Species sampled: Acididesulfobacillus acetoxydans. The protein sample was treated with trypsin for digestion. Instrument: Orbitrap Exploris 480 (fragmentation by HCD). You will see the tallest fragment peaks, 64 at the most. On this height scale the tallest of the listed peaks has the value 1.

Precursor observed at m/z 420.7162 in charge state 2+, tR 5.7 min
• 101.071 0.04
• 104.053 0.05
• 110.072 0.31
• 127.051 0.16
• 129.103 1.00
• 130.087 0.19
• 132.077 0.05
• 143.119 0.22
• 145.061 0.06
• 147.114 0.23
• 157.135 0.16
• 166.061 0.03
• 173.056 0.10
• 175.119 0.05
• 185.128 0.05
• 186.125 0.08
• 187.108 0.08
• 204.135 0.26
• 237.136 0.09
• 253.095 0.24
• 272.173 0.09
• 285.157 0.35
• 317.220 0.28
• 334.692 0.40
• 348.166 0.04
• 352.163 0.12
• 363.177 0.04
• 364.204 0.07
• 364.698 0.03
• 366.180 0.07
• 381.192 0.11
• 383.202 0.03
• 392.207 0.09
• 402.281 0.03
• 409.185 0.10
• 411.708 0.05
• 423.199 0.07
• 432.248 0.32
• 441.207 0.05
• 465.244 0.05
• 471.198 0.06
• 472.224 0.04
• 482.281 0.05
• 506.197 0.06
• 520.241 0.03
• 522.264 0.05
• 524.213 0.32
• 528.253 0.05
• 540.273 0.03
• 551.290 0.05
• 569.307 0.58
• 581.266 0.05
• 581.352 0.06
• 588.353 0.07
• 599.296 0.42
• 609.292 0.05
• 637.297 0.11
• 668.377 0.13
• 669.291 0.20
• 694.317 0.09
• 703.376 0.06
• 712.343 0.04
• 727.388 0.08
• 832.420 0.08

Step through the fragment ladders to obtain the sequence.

The 2+ precursor ion, m/z 420.7162, has neutral mass 839.418 Da.

y series, read from the C-terminus, beginning at water plus a proton (19.018):
y1 147.114: +128.096 = K
y2 204.135: +57.021 = G
y3 317.220: +113.085 = L/I
y4 432.248: +115.028 = D
y5 569.307: +137.059 = H
y6 668.377: +99.070 = V
The gap from the last y ion to the whole peptide (MH+) is 172.05, which corresponds to a gap that fits D + G (order open)

b series, read from the N-terminus, beginning at a proton (1.007):
b2 173.056: +172.049 = a gap that fits D + G (order open)
b4 409.185: +236.129 = a gap that fits H + V (order open)
b5 524.213: +115.028 = D
b6 637.297: +113.084 = L/I
b7 694.317: +57.020 = G
Spacing between the final b ion and MH+ minus water: 128.10 = K

Sequence with mass gaps: [172.049 Da]VHDLGK. I and L are not distinguished.

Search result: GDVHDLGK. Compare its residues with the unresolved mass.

GD weighs 172.048, for the gap of 172.049.
The whole peptide comes to 839.414 Da, against 839.418 measured.

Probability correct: 0.99
Identified fragments: 147.114 (y1), 204.135 (y2), 317.220 (y3), 432.248 (y4), 569.307 (y5), 285.157 (y5++), 668.377 (y6), 334.692 (y6++), 392.207 (y7++), 173.056 (b2), 409.185 (b4), 524.213 (b5), 637.297 (b6), 694.317 (b7), 129.103 (y1-H2O), 130.087 (y1-NH3), 186.125 (y2-H2O), 187.108 (y2-NH3), 383.202 (y7-H2O++), 506.197 (b5-H2O), 145.061 (a2), 381.192 (a4), 411.708 (prec-H2O++), 237.136 (internal VH), 253.095 (internal HD), 352.163 (internal DVH), 366.180 (internal HDL), 423.199 (internal HDLG), 110.072 (imm H)